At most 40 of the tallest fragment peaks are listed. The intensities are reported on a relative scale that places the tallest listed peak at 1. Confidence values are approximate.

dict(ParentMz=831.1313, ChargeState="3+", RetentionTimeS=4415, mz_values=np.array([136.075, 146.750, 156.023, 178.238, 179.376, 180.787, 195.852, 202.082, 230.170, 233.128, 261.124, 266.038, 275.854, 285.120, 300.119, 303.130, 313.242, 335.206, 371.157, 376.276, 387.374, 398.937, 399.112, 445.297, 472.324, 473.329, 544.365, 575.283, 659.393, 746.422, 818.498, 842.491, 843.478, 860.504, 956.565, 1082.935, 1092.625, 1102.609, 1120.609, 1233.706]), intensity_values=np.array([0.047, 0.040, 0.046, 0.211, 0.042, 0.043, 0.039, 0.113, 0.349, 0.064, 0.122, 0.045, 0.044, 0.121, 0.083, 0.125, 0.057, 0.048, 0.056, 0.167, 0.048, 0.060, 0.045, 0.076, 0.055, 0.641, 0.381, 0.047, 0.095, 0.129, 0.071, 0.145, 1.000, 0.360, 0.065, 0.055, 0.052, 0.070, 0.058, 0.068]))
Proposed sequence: SNTISK(tmt)PYISNTLPSDAPK(tmt) 99%
Mods: a TMT 6/10/11-plex tag on K6 and a TMT 6/10/11-plex tag on K19
Chemical formula: C105[13C]8H185N25[15N]2O35
Theoretical neutral mass: 2490.3735 Da
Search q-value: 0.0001
From protein: Cordon-bleu ubiquitin-like domain-containing protein (COBLL1, A0ABI7ZK83)
Protein positions: 362-380
Species: Felis catus
Neutral mass: 2490.372 Da
Stretches of unproven order: S1-N2, I4-K6, P7-I9, S10-T12
Fragment annotation: y6 at 843.478; y2 at 473.329; y3 at 544.365; b6 at 860.504; intact tag at 230.170; y1 at 376.276; b6-H2O at 842.491; y5 at 746.422; b3 at 303.130; int PY at 261.124; b3-H2O at 285.120; b2 at 202.082; y4 at 659.393; int PSD at 300.119; int SK(tmt) at 445.297; b8-H2O at 1102.609; b9 at 1233.706; y7 at 956.565; int PY-CO at 233.128; int PSDA at 371.157; int PYISN at 575.283; imm(Y) at 136.075

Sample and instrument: The sample originates from Felis catus. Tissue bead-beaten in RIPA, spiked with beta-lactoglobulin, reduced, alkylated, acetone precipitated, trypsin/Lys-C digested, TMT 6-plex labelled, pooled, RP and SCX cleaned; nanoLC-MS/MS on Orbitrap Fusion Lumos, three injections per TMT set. Recorded for this sample: material: kidney medulla. Digestion enzyme: trypsin. For these measurements the instrument was Orbitrap Fusion Lumos.